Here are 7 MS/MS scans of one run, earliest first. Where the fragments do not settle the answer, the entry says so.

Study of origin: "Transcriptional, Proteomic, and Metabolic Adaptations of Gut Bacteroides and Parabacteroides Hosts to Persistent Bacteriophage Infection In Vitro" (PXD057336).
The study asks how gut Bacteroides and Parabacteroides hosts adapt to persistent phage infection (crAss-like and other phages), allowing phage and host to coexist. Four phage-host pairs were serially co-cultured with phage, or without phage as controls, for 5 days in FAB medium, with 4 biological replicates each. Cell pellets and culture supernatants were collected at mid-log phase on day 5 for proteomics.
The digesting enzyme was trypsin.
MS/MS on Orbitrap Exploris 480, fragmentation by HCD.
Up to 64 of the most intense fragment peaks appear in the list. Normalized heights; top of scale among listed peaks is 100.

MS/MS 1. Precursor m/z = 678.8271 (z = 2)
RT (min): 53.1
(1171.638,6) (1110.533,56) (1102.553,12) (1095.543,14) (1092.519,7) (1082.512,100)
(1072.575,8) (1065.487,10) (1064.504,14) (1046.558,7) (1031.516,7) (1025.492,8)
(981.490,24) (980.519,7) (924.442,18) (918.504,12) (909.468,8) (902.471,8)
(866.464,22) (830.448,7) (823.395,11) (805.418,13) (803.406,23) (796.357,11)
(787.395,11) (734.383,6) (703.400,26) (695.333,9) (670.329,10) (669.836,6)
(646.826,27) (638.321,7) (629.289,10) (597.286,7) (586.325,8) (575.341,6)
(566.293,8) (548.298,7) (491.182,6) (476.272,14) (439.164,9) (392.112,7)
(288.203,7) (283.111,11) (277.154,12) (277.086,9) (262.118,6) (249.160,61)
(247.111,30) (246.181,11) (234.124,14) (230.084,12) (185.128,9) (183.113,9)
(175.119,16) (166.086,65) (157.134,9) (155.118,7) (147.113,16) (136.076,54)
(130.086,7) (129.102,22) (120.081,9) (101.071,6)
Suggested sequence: VM(+15.99)EDYGAVTEVK
P(correct): 90%
Other contenders: none found
Explained peaks:
(1171.638,6)(n/a) (1110.533,56)(y10) (1102.553,12)(n/a) (1095.543,14)(n/a) (1092.519,7)(y10-H2O) (1082.512,100)(n/a)
(1072.575,8)(n/a) (1065.487,10)(n/a) (1064.504,14)(n/a) (1046.558,7)(n/a) (1031.516,7)(n/a) (1025.492,8)(n/a)
(981.490,24)(y9) (980.519,7)(n/a) (924.442,18)(n/a) (918.504,12)(n/a) (909.468,8)(n/a) (902.471,8)(n/a)
(866.464,22)(y8) (830.448,7)(n/a) (823.395,11)(n/a) (805.418,13)(n/a) (803.406,23)(n/a) (796.357,11)(n/a)
(787.395,11)(n/a) (734.383,6)(n/a) (703.400,26)(y7) (695.333,9)(n/a) (670.329,10)(n/a) (669.836,6)(n/a)
(646.826,27)(prec-CH4SO++) (638.321,7)(n/a) (629.289,10)(y11++) (597.286,7)(y11-CH4SO++) (586.325,8)(n/a) (575.341,6)(y5)
(566.293,8)(n/a) (548.298,7)(n/a) (491.182,6)(b4) (476.272,14)(y4) (439.164,9)(n/a) (392.112,7)(int(M(+15.99)ED))
(288.203,7)(n/a) (283.111,11)(n/a) (277.154,12)(n/a) (277.086,9)(n/a) (262.118,6)(n/a) (249.160,61)(n/a)
(247.111,30)(b2) (246.181,11)(y2) (234.124,14)(n/a) (230.084,12)(n/a) (185.128,9)(n/a) (183.113,9)(b2-CH4SO)
(175.119,16)(n/a) (166.086,65)(n/a) (157.134,9)(n/a) (155.118,7)(n/a) (147.113,16)(y1) (136.076,54)(imm Y)
(130.086,7)(y1-NH3) (129.102,22)(y1-H2O) (120.081,9)(n/a) (101.071,6)(n/a)

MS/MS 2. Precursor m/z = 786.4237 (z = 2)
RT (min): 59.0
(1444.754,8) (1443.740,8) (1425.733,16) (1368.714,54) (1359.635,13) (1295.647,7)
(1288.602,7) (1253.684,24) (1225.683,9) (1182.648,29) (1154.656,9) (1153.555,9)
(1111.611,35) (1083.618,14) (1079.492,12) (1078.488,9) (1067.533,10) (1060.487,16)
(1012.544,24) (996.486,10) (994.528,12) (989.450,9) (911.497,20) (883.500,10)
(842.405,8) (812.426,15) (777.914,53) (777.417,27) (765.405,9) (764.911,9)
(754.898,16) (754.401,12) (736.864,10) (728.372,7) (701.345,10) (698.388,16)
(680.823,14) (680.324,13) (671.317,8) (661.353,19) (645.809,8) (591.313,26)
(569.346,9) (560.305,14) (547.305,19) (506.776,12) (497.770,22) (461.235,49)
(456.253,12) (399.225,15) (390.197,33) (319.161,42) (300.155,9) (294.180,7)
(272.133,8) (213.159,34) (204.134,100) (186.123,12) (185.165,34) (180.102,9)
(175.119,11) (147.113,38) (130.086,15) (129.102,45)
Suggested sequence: RDALLENVTVAADGK
P(correct): 99%
Other contenders: none found
Explained peaks:
(1444.754,8)(n/a) (1443.740,8)(n/a) (1425.733,16)(b14) (1368.714,54)(b13) (1359.635,13)(n/a) (1295.647,7)(n/a)
(1288.602,7)(n/a) (1253.684,24)(b12) (1225.683,9)(a12) (1182.648,29)(b11) (1154.656,9)(a11) (1153.555,9)(n/a)
(1111.611,35)(b10) (1083.618,14)(a10) (1079.492,12)(n/a) (1078.488,9)(n/a) (1067.533,10)(n/a) (1060.487,16)(n/a)
(1012.544,24)(b9) (996.486,10)(n/a) (994.528,12)(b9-H2O) (989.450,9)(n/a) (911.497,20)(b8) (883.500,10)(a8)
(842.405,8)(n/a) (812.426,15)(b7) (777.914,53)(prec-NH3++) (777.417,27)(prec-H2O++) (765.405,9)(n/a) (764.911,9)(n/a)
(754.898,16)(n/a) (754.401,12)(n/a) (736.864,10)(n/a) (728.372,7)(n/a) (701.345,10)(n/a) (698.388,16)(b6)
(680.823,14)(n/a) (680.324,13)(n/a) (671.317,8)(n/a) (661.353,19)(y7) (645.809,8)(n/a) (591.313,26)(n/a)
(569.346,9)(b5) (560.305,14)(y6) (547.305,19)(b10-H2O++) (506.776,12)(b9++) (497.770,22)(b9-H2O++) (461.235,49)(y5)
(456.253,12)(b4) (399.225,15)(n/a) (390.197,33)(y4) (319.161,42)(y3) (300.155,9)(int(DAL)) (294.180,7)(n/a)
(272.133,8)(b2) (213.159,34)(n/a) (204.134,100)(y2) (186.123,12)(y2-H2O) (185.165,34)(n/a) (180.102,9)(n/a)
(175.119,11)(n/a) (147.113,38)(y1) (130.086,15)(y1-NH3) (129.102,45)(y1-H2O)
Probable co-eluting peptide: VLADLAM(+15.99)NHPEAFK, 2+, precursor 786.40. Ions: b2 213.159, y2 294.180, b4 399.225, y5 591.313, y6 728.372, y8 989.450, y9 1060.487, y11 1288.602, y12 1359.635

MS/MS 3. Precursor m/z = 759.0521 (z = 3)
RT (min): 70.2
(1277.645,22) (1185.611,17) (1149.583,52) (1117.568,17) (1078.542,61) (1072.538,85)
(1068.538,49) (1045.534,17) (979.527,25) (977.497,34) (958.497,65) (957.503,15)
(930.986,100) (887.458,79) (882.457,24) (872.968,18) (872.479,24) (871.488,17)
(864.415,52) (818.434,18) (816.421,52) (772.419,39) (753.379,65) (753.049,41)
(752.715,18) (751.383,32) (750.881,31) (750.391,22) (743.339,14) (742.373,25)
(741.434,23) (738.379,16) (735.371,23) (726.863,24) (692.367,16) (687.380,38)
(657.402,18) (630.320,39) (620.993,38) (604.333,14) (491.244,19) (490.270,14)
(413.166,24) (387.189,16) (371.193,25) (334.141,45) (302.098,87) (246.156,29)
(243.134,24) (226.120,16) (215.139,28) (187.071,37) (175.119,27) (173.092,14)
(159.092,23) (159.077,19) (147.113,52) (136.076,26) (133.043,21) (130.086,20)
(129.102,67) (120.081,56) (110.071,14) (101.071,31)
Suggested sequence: GEDLPQYIKDHPIYYAGPAK
P(correct): 90%
Other contenders: none found
Explained peaks:
(1277.645,22)(n/a) (1185.611,17)(n/a) (1149.583,52)(n/a) (1117.568,17)(n/a) (1078.542,61)(n/a) (1072.538,85)(n/a)
(1068.538,49)(n/a) (1045.534,17)(n/a) (979.527,25)(y9) (977.497,34)(n/a) (958.497,65)(n/a) (957.503,15)(n/a)
(930.986,100)(y16++) (887.458,79)(n/a) (882.457,24)(n/a) (872.968,18)(n/a) (872.479,24)(n/a) (871.488,17)(n/a)
(864.415,52)(n/a) (818.434,18)(y14++) (816.421,52)(n/a) (772.419,39)(n/a) (753.379,65)(prec-NH3+++) (753.049,41)(prec-H2O+++)
(752.715,18)(n/a) (751.383,32)(n/a) (750.881,31)(n/a) (750.391,22)(n/a) (743.339,14)(n/a) (742.373,25)(n/a)
(741.434,23)(n/a) (738.379,16)(n/a) (735.371,23)(n/a) (726.863,24)(n/a) (692.367,16)(n/a) (687.380,38)(n/a)
(657.402,18)(n/a) (630.320,39)(n/a) (620.993,38)(n/a) (604.333,14)(n/a) (491.244,19)(n/a) (490.270,14)(y9++)
(413.166,24)(n/a) (387.189,16)(n/a) (371.193,25)(n/a) (334.141,45)(n/a) (302.098,87)(b3) (246.156,29)(n/a)
(243.134,24)(n/a) (226.120,16)(int(AGP)) (215.139,28)(n/a) (187.071,37)(b2) (175.119,27)(n/a) (173.092,14)(n/a)
(159.092,23)(n/a) (159.077,19)(a2) (147.113,52)(y1) (136.076,26)(imm Y) (133.043,21)(n/a) (130.086,20)(y1-NH3)
(129.102,67)(y1-H2O) (120.081,56)(n/a) (110.071,14)(imm H) (101.071,31)(imm Q)
Probable co-eluting peptide: GEFLNAAEGNEVLR, 2+, precursor 759.88. Ions: y1 175.119, b3 334.141, y6 687.380, y7 816.421, y8 887.458, y9 958.497, y10 1072.538

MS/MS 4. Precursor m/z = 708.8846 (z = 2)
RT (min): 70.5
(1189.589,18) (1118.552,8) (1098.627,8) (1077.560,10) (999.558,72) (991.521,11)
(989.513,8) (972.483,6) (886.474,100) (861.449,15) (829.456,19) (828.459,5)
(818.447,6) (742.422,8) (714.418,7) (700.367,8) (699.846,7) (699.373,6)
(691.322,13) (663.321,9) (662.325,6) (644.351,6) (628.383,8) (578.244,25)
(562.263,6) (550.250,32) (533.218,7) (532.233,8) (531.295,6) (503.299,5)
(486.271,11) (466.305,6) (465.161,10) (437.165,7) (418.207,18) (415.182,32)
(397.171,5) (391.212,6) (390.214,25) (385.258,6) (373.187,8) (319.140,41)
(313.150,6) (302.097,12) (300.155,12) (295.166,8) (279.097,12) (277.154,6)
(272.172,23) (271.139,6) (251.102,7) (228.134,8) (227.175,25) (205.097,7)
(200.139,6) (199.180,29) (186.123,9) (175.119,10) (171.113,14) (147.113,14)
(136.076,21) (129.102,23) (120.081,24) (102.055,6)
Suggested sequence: FGNVLGSNGSVIPR
P(correct): 99%
Other contenders: none found
Explained peaks:
(1189.589,18)(n/a) (1118.552,8)(n/a) (1098.627,8)(y11) (1077.560,10)(n/a) (999.558,72)(y10) (991.521,11)(n/a)
(989.513,8)(n/a) (972.483,6)(n/a) (886.474,100)(y9) (861.449,15)(n/a) (829.456,19)(y8) (828.459,5)(n/a)
(818.447,6)(n/a) (742.422,8)(y7) (714.418,7)(n/a) (700.367,8)(prec-NH3++) (699.846,7)(n/a) (699.373,6)(n/a)
(691.322,13)(n/a) (663.321,9)(n/a) (662.325,6)(n/a) (644.351,6)(n/a) (628.383,8)(y6) (578.244,25)(n/a)
(562.263,6)(n/a) (550.250,32)(n/a) (533.218,7)(n/a) (532.233,8)(n/a) (531.295,6)(b5) (503.299,5)(a5)
(486.271,11)(n/a) (466.305,6)(n/a) (465.161,10)(n/a) (437.165,7)(n/a) (418.207,18)(b4) (415.182,32)(n/a)
(397.171,5)(n/a) (391.212,6)(n/a) (390.214,25)(a4) (385.258,6)(y3) (373.187,8)(n/a) (319.140,41)(b3)
(313.150,6)(n/a) (302.097,12)(n/a) (300.155,12)(n/a) (295.166,8)(n/a) (279.097,12)(n/a) (277.154,6)(n/a)
(272.172,23)(y2) (271.139,6)(int(GNV)) (251.102,7)(n/a) (228.134,8)(n/a) (227.175,25)(n/a) (205.097,7)(b2)
(200.139,6)(n/a) (199.180,29)(n/a) (186.123,9)(n/a) (175.119,10)(y1) (171.113,14)(n/a) (147.113,14)(n/a)
(136.076,21)(n/a) (129.102,23)(n/a) (120.081,24)(imm F) (102.055,6)(n/a)

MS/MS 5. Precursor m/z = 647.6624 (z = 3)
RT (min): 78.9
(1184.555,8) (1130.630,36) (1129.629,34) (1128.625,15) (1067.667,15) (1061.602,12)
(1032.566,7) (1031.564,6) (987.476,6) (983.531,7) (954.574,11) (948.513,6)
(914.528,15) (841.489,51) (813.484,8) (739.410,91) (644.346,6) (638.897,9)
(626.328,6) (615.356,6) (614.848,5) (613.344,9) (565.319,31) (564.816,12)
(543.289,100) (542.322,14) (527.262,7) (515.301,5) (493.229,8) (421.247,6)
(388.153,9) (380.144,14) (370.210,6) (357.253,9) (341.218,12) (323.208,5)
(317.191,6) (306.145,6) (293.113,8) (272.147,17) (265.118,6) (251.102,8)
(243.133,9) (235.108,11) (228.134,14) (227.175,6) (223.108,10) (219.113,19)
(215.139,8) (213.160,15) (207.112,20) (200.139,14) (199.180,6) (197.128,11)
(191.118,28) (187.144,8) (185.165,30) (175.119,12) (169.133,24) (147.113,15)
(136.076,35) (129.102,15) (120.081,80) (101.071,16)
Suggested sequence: LVSGWTIDDSQPVPEAAR
P(correct): 99%
Other contenders: none found
Explained peaks:
(1184.555,8)(y11) (1130.630,36)(n/a) (1129.629,34)(n/a) (1128.625,15)(n/a) (1067.667,15)(n/a) (1061.602,12)(n/a)
(1032.566,7)(n/a) (1031.564,6)(n/a) (987.476,6)(b9) (983.531,7)(n/a) (954.574,11)(n/a) (948.513,6)(n/a)
(914.528,15)(n/a) (841.489,51)(n/a) (813.484,8)(n/a) (739.410,91)(y7) (644.346,6)(b6) (638.897,9)(n/a)
(626.328,6)(b6-H2O) (615.356,6)(n/a) (614.848,5)(n/a) (613.344,9)(n/a) (565.319,31)(n/a) (564.816,12)(n/a)
(543.289,100)(b5) (542.322,14)(n/a) (527.262,7)(n/a) (515.301,5)(a5) (493.229,8)(n/a) (421.247,6)(n/a)
(388.153,9)(n/a) (380.144,14)(n/a) (370.210,6)(y7++) (357.253,9)(n/a) (341.218,12)(n/a) (323.208,5)(n/a)
(317.191,6)(y3) (306.145,6)(n/a) (293.113,8)(n/a) (272.147,17)(y5++) (265.118,6)(n/a) (251.102,8)(n/a)
(243.133,9)(n/a) (235.108,11)(n/a) (228.134,14)(n/a) (227.175,6)(n/a) (223.108,10)(n/a) (219.113,19)(n/a)
(215.139,8)(n/a) (213.160,15)(b2) (207.112,20)(n/a) (200.139,14)(n/a) (199.180,6)(n/a) (197.128,11)(n/a)
(191.118,28)(n/a) (187.144,8)(n/a) (185.165,30)(a2) (175.119,12)(y1) (169.133,24)(n/a) (147.113,15)(n/a)
(136.076,35)(n/a) (129.102,15)(n/a) (120.081,80)(n/a) (101.071,16)(imm Q)

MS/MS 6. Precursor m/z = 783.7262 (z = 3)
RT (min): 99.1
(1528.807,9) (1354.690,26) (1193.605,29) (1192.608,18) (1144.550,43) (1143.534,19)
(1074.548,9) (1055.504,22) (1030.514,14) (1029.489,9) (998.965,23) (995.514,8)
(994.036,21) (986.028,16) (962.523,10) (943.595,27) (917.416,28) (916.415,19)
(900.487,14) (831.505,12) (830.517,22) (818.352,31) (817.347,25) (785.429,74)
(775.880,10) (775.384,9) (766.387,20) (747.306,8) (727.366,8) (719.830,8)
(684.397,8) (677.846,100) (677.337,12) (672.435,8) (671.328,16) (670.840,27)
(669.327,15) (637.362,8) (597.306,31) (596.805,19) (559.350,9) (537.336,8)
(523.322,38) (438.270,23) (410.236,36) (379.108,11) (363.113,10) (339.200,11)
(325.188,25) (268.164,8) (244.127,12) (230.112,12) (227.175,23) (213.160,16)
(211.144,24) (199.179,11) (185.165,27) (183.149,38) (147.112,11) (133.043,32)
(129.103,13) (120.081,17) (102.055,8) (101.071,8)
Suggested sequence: MAC(+57.02)PDM(+15.99)TLEQNVLSALGQVKK
P(correct): 45%
Other contenders: M(+15.99)AC(+57.02)PDMTLEQNVLSALGQVKK (45%)
Explained peaks for the first candidate:
(1528.807,9)(n/a) (1354.690,26)(n/a) (1193.605,29)(n/a) (1192.608,18)(n/a) (1144.550,43)(n/a) (1143.534,19)(n/a)
(1074.548,9)(n/a) (1055.504,22)(n/a) (1030.514,14)(n/a) (1029.489,9)(n/a) (998.965,23)(n/a) (995.514,8)(n/a)
(994.036,21)(y18++) (986.028,16)(n/a) (962.523,10)(n/a) (943.595,27)(y9) (917.416,28)(n/a) (916.415,19)(n/a)
(900.487,14)(n/a) (831.505,12)(n/a) (830.517,22)(y8) (818.352,31)(n/a) (817.347,25)(n/a) (785.429,74)(n/a)
(775.880,10)(n/a) (775.384,9)(n/a) (766.387,20)(n/a) (747.306,8)(n/a) (727.366,8)(n/a) (719.830,8)(n/a)
(684.397,8)(n/a) (677.846,100)(n/a) (677.337,12)(n/a) (672.435,8)(y6) (671.328,16)(n/a) (670.840,27)(n/a)
(669.327,15)(n/a) (637.362,8)(n/a) (597.306,31)(n/a) (596.805,19)(n/a) (559.350,9)(y5) (537.336,8)(n/a)
(523.322,38)(n/a) (438.270,23)(n/a) (410.236,36)(n/a) (379.108,11)(n/a) (363.113,10)(b3) (339.200,11)(n/a)
(325.188,25)(n/a) (268.164,8)(n/a) (244.127,12)(n/a) (230.112,12)(n/a) (227.175,23)(n/a) (213.160,16)(n/a)
(211.144,24)(n/a) (199.179,11)(n/a) (185.165,27)(n/a) (183.149,38)(n/a) (147.112,11)(y1) (133.043,32)(imm C(cam))
(129.103,13)(y1-H2O) (120.081,17)(n/a) (102.055,8)(imm E) (101.071,8)(imm Q)

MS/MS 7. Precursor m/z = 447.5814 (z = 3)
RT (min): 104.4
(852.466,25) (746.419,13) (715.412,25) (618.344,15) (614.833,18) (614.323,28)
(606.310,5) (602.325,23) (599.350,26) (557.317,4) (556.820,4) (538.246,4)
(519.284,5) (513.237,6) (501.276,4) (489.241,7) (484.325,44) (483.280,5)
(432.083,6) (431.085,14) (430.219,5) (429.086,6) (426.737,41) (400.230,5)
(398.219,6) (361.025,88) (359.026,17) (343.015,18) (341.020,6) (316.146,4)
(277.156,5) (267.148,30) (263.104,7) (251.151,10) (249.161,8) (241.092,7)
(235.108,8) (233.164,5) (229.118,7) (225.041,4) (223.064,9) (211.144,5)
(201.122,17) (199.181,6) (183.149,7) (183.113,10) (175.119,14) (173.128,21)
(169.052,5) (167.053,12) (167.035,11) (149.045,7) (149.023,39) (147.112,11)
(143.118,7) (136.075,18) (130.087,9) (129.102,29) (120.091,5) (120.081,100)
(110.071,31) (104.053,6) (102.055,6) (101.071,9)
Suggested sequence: IDFIHLLENAR
P(correct): 99%
Other contenders: none found
Explained peaks:
(852.466,25)(y7) (746.419,13)(n/a) (715.412,25)(y6) (618.344,15)(n/a) (614.833,18)(n/a) (614.323,28)(y10++)
(606.310,5)(n/a) (602.325,23)(y5) (599.350,26)(n/a) (557.317,4)(y9++ iso1) (556.820,4)(y9++) (538.246,4)(n/a)
(519.284,5)(n/a) (513.237,6)(n/a) (501.276,4)(n/a) (489.241,7)(y4) (484.325,44)(n/a) (483.280,5)(y8++)
(432.083,6)(n/a) (431.085,14)(n/a) (430.219,5)(n/a) (429.086,6)(n/a) (426.737,41)(y7++) (400.230,5)(n/a)
(398.219,6)(int(FIH)) (361.025,88)(n/a) (359.026,17)(n/a) (343.015,18)(n/a) (341.020,6)(n/a) (316.146,4)(n/a)
(277.156,5)(n/a) (267.148,30)(n/a) (263.104,7)(n/a) (251.151,10)(n/a) (249.161,8)(n/a) (241.092,7)(n/a)
(235.108,8)(n/a) (233.164,5)(n/a) (229.118,7)(b2) (225.041,4)(n/a) (223.064,9)(n/a) (211.144,5)(n/a)
(201.122,17)(a2) (199.181,6)(n/a) (183.149,7)(n/a) (183.113,10)(n/a) (175.119,14)(y1) (173.128,21)(n/a)
(169.052,5)(n/a) (167.053,12)(n/a) (167.035,11)(n/a) (149.045,7)(n/a) (149.023,39)(n/a) (147.112,11)(n/a)
(143.118,7)(n/a) (136.075,18)(n/a) (130.087,9)(n/a) (129.102,29)(n/a) (120.091,5)(n/a) (120.081,100)(imm F)
(110.071,31)(imm H) (104.053,6)(n/a) (102.055,6)(imm E) (101.071,9)(n/a)